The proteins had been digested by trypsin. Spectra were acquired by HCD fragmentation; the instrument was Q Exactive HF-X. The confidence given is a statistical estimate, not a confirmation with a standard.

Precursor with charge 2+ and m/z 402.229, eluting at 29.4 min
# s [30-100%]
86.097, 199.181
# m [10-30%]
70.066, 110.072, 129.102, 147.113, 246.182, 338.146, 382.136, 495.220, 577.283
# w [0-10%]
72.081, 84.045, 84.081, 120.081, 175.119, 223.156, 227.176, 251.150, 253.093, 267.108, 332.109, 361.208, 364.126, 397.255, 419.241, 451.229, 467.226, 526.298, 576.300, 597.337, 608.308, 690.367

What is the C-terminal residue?
K = lysine.

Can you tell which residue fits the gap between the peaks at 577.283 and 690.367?
The interval measures 113.084 and matches leucine or isoleucine (L/I), residue mass 113.084.

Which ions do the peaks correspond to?
86.097 L/I immonium, 199.181 a2, 129.102 y1-H2O, 577.283 y5, 147.113 y1, 246.182 y2, 332.109 int. SED, 72.081 V immonium, 84.081 K-NH3 immonium, 690.367 y6, 227.176 b2, 84.045 E-H2O immonium, 361.208 y3

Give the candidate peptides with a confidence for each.
  LLSEDVK	85%
  LISEDVK	10%